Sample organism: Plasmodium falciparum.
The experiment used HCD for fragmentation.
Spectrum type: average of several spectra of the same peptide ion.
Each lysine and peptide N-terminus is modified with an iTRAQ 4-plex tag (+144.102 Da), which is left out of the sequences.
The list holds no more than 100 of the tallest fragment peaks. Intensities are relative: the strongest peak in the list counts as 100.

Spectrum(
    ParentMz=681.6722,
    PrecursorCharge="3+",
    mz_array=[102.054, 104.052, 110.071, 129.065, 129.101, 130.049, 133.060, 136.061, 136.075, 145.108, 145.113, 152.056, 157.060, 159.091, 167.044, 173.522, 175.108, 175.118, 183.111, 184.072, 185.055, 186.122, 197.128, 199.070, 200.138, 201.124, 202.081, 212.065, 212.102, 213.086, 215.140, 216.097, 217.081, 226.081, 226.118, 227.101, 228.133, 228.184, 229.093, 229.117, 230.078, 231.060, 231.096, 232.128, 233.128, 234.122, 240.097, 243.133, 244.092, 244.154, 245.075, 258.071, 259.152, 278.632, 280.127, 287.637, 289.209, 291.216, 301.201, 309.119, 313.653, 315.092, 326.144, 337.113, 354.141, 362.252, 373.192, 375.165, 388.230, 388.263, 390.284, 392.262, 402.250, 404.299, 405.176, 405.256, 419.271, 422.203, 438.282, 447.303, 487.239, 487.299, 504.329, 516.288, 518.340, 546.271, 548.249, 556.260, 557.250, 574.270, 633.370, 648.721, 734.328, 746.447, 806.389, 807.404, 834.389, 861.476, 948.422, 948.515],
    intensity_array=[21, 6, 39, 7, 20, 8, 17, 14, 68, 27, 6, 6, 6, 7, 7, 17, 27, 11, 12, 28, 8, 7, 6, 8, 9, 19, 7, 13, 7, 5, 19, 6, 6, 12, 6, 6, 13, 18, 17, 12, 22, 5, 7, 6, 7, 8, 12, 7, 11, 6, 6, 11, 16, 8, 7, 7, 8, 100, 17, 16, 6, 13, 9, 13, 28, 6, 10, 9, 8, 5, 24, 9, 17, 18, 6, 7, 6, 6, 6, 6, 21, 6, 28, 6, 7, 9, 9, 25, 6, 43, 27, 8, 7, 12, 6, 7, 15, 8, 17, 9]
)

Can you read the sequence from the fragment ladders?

Precursor (3+) at m/z 681.6722: neutral mass 2041.995 Da.

The y ions, taken from the C-terminus, build up from water plus a proton (19.018):
y1 291.216: +272.198 = K(+144.10)
y2 390.284: +99.068 = V
y3 504.329: +114.045 = N
y4 633.370: +129.041 = E
y5 746.447: +113.077 = L/I
y6 861.476: +115.029 = D
y7 948.515: +87.039 = S
Beyond the last y ion, up to the whole peptide (MH+): 1094.49 = a gap that this step does not resolve

b ions, from the N-terminus, starting at a proton (1.007):
b1 259.152: +258.145 = N with the terminal +144.10
b2 373.192: +114.040 = N
b3 487.239: +114.047 = N
b4 574.270: +87.031 = S
b6 834.389: +260.119 = tentatively L/I + M(+15.99), or P + Y, order unknown
b7 948.422: +114.033 = N

Between the cleavages of b 948.422 and y 948.515, by the precursor mass: 147.07 = F

That gives NNNS<gap 260.119>NFSDLENVK; these steps do not settle the rest. Each L may be isoleucine.

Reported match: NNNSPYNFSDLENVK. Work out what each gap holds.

PY accounts for the 260.119 gap (calc. 260.116).
Its calculated mass is 2041.995 Da, and the precursor gives 2041.995.

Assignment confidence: confident
Matched peaks:
- 102.054: Imm-E
- 136.075: Imm-Y
- 145.108: intact tag
- 244.154: y3-NH3^2
- 259.152: b1
- 291.216: y1
- 373.192: b2
- 375.165: PYN internal
- 390.284: y2
- 487.239: b3
- 487.299: y3-NH3
- 504.329: y3
- 546.271: a4
- 556.260: b4-H2O
- 557.250: b4-NH3
- 574.270: b4
- 633.370: y4
- 746.447: y5
- 806.389: a6
- 834.389: b6
- 861.476: y6
- 948.422: b7
- 948.515: y7